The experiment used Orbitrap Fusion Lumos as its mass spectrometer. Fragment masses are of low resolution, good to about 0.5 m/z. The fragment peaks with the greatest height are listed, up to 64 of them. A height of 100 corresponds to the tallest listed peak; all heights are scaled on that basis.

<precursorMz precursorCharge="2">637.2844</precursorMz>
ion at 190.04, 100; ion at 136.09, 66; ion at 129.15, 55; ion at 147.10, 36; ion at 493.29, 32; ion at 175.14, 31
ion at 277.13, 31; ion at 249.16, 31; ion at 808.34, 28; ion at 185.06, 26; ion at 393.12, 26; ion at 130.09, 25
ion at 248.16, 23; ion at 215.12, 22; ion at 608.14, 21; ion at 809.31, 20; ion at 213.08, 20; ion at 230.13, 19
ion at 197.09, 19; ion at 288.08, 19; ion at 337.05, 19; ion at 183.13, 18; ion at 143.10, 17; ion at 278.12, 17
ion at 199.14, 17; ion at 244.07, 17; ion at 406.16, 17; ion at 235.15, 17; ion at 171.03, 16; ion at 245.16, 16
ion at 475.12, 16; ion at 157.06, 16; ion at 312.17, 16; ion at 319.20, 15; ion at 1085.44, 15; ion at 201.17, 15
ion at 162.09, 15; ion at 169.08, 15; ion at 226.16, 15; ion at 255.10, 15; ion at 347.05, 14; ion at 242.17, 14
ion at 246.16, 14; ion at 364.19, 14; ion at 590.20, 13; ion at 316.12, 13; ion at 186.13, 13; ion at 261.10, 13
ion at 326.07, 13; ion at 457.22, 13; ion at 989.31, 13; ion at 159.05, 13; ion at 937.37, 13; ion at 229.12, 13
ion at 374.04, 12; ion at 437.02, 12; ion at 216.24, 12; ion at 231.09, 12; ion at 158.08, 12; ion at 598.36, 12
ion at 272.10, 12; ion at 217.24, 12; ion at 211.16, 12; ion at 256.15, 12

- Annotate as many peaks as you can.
  129.15 = y1-H2O, 147.10 = y1, 162.09 = a1, 190.04 = b1, 230.13 = y2-H2O, 248.16 = y2, 319.20 = y3, 337.05 = b2, 406.16 = y4, 493.29 = y5, 608.14 = y6, 808.34 = y8, 937.37 = y9 or b8-H2O

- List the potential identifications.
  [+42.0106]-M[+15.9949]FESLDSSATK [0.99]